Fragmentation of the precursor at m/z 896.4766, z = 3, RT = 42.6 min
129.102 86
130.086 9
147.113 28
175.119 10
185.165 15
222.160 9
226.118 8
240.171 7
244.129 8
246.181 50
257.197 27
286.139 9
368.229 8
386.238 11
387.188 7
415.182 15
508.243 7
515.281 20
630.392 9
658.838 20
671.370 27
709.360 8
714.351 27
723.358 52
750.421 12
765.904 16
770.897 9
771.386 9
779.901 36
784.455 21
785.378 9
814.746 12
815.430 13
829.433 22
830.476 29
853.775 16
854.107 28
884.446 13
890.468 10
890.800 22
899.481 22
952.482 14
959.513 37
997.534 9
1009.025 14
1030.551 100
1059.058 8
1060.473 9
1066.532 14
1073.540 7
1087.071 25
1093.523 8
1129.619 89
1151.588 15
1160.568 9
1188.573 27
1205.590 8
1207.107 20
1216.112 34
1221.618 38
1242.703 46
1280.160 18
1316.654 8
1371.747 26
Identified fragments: y1 +K at 147.113; y2 +V at 246.181; y5 +RLD at 630.392; y7 +AE at 830.476; y8 +E at 959.513; y9 +A at 1030.551; y10 +V at 1129.619; y11 +I at 1242.703; y12 +E at 1371.747; y13^2 +K at 750.421; y17^2 at 952.482; y18^2 +I at 1009.025; y20^2 +GV at 1087.071; y21^2 +E at 1151.588; y22^2 +E at 1216.112; y23^2 +K at 1280.160; y23^3 at 853.775; b2 +KK at 257.197; b2^2 at 129.102; b3 +E at 386.238; b4 +E at 515.281; b6 +GV at 671.370; b7 +I at 784.455; b8 +D at 899.481; b10 +SS at 1073.540; b11 +D at 1188.573; b12^2 +K at 658.838; b13^2 +E at 723.358; b14^2 +I at 779.901; b15^2 +V at 829.433; b22^2 at 1221.618; y1-NH3 at 130.086; y22-H2O^2 at 1207.107; b2-NH3 at 240.171; b3-H2O at 368.229; b13-H2O^2 at 714.351; b14-H2O^2 at 770.897; b14-NH3^2 at 771.386; precursor-H2O^3 at 890.468; precursor-NH3^3 at 890.800; internal DK at 244.129; internal EGV at 286.139; internal KEE at 387.188; internal EEGV at 415.182; y23^3 isotope at 854.107
Putative IDs:
1. KKEEGVIDSSDKEIVAEAERLDVK (0.99)
PTMs: none; Elemental formula: C114H195N31O43; Theoretical neutral mass: 2686.4025 Da; Share of listed intensity explained: 86%; Bonds covered: 18 of 23; Source protein: Eukaryotic translation initiation factor 5 (EIF5, P55010); Protein positions: 250-273; Protein's organism: Homo sapiens; Measured neutral mass: 2686.408 Da; Residues whose order the peaks leave open: G5-V6, A18-E19, R20-D22

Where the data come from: This one is from Homo sapiens. Sample conditions: clinical group: histologically normal; time: fetal; material: testis; extract: basic reversed-phase peptide fractionation; method: basic reversed-phase fractionation, LTQ Orbitrap Elite; fraction: 09. The peptides come from proteins digested with trypsin. Fragmentation | HCD.